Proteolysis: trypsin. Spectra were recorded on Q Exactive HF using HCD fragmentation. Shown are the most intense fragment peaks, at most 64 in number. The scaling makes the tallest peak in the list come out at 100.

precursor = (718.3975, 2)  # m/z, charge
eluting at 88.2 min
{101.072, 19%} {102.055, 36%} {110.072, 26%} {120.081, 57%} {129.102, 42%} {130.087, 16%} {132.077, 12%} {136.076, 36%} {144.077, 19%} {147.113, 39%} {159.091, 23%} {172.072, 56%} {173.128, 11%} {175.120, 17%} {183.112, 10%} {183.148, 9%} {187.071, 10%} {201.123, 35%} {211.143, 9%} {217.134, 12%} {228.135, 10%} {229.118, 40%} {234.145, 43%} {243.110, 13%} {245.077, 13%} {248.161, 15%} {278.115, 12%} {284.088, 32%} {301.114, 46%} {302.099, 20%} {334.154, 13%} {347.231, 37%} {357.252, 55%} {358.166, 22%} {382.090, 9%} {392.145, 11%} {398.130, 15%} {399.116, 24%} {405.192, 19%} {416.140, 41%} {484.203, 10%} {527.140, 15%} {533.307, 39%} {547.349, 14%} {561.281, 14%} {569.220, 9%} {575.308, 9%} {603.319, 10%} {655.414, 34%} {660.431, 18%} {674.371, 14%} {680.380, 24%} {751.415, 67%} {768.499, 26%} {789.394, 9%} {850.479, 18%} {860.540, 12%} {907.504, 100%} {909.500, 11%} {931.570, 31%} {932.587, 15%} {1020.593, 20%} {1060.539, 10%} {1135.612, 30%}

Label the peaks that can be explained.
mz,ion
147.11,y1 +K
357.25,y3 +PL
655.41,y6 +GQI
768.50,y7 +I
931.57,y8 +Y
229.12,b2 +LD
129.10,y1-18
130.09,y1-17
201.12,a2
392.15,internal-DEF
101.07,imm(Q)
102.06,imm(E)
120.08,imm(F)
136.08,imm(Y)

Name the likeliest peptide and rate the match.
1) LDEFYIGQIPLK - 99%

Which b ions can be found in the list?
b2.